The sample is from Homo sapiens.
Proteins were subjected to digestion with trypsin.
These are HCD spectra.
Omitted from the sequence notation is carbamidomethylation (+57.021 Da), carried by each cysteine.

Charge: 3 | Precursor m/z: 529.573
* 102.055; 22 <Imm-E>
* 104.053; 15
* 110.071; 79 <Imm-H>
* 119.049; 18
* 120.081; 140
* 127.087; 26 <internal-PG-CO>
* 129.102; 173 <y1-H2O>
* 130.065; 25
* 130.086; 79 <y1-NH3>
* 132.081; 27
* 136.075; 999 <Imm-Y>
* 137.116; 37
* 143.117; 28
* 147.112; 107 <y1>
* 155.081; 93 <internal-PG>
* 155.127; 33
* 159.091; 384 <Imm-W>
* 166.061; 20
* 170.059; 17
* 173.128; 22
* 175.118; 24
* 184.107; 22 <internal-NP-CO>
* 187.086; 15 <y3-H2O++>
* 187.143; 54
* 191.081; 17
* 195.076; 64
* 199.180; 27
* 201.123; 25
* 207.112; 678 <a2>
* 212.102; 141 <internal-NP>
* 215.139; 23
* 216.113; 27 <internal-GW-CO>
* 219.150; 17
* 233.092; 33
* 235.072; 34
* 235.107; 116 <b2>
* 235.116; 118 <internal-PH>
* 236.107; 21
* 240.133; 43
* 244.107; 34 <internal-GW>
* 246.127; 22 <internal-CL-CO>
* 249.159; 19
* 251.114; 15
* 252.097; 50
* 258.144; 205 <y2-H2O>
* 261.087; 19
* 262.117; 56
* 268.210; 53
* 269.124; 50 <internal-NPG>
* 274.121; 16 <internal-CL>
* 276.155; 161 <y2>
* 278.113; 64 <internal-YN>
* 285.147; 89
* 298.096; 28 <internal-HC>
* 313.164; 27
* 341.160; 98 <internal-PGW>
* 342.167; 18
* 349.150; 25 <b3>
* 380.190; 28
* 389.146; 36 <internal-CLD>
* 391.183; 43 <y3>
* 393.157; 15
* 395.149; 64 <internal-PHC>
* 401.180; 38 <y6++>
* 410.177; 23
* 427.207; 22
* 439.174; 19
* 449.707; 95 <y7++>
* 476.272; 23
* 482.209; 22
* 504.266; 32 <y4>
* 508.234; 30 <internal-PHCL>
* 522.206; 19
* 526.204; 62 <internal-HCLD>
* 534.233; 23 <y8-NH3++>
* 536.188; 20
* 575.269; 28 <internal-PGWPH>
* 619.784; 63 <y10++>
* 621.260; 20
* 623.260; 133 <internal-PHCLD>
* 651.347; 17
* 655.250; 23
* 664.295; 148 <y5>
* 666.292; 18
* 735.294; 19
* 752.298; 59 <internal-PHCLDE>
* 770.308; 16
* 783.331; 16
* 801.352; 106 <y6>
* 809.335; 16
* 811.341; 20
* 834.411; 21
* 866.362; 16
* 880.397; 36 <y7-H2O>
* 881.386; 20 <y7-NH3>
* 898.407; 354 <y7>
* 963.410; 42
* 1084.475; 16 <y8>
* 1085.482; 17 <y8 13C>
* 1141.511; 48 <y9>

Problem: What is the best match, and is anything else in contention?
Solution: {"AYNPGWPHCLDEK": "very strong, 99%"}

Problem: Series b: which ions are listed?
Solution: b2 and b3.